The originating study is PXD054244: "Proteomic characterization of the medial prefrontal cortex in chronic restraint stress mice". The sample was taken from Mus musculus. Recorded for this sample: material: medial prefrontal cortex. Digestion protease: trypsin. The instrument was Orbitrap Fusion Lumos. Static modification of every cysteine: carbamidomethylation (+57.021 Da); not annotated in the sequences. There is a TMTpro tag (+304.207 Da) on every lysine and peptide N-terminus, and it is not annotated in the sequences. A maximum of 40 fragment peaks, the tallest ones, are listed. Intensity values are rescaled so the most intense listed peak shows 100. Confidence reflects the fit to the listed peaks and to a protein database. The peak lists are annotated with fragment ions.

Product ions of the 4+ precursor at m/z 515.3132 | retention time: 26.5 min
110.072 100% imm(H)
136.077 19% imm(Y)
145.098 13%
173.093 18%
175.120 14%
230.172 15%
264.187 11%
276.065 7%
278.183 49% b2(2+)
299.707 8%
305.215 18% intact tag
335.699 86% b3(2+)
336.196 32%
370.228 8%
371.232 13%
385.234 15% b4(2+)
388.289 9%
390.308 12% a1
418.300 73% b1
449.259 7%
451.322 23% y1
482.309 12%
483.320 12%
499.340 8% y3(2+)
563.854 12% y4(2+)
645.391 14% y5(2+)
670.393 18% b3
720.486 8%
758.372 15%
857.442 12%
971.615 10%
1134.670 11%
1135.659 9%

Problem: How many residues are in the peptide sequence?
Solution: 9 residues long.

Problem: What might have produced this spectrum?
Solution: LHDVYENKK [99%]